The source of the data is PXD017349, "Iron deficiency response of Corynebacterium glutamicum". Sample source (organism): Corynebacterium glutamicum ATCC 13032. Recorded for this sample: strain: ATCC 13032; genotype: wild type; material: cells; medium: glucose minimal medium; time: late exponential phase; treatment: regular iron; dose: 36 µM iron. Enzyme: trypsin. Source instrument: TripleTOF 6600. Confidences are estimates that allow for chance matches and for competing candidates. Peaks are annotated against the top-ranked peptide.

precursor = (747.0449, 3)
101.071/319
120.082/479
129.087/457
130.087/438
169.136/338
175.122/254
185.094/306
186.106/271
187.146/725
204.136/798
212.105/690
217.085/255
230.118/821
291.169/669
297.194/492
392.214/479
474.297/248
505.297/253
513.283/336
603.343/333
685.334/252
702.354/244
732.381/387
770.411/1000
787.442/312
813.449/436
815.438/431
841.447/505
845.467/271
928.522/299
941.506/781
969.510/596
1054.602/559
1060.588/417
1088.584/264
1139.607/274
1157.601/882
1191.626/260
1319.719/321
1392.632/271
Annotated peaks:
- y2 +GK, 204.136
- y3 +S, 291.169
- y4 +T, 392.214
- y5 +I, 505.297
- y12, 1319.719
- b3 +GAT, 230.118
- y1-NH3, 130.087
- b3-H2O, 212.105
- a2, 101.071
- immonium F, 120.082
Best match: GATIFDEGEPGDRLYIITSGK
Probability correct: 90%
Elemental formula: C99H155N25O34
Theoretical neutral mass: 2238.1168 Da
Precursor mass error: -1.8 ppm
Share of listed intensity explained: 30%
Bond coverage: 6 of 20
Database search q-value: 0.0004
Taxon: Corynebacterium glutamicum
Order not fixed by the main ion series: G1-T3, I4-E9, P10-I16, G20-K21